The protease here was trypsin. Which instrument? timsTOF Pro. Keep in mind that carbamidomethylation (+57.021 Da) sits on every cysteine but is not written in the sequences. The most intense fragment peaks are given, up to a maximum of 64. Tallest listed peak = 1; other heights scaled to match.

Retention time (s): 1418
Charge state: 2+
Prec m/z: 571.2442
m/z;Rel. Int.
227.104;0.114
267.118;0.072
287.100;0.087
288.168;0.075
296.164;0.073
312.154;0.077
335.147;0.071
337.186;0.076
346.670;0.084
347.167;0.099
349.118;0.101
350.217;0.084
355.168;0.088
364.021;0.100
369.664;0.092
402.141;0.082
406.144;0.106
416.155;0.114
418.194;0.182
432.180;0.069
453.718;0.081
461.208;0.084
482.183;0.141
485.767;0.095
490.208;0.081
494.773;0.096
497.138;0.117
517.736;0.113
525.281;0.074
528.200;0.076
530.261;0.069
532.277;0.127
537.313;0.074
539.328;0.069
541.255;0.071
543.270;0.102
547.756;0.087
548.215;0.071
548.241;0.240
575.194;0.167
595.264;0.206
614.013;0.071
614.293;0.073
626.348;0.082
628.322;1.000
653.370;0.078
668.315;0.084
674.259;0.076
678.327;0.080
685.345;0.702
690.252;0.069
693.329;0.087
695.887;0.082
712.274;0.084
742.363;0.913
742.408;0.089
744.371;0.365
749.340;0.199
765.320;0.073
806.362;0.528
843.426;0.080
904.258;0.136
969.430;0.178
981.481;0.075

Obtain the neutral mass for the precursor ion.
Applying (m/z − 1.00728) × 2 yields 1140.474 Da.

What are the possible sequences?
  GDYGGPLM[+15.9949]CR (firm, 99%)

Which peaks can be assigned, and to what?
y2 = 335.15 | y3 = 482.18 | y4 = 595.26 | y6 = 749.34 | y7 = 806.36 | y8 = 969.43 | y5-CH4SO = 628.32 | y6-CH4SO = 685.35 | y7-CH4SO = 742.36

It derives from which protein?
Peptidase S1 domain-containing protein (LOC116063306, A0A8C9Z2W3, Sander lucioperca), residues 259 to 268.

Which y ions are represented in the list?
y2, y3, y4, y6, y7 and y8.

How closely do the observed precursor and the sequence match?
The expected m/z is 571.2419, making the error +4.1 ppm.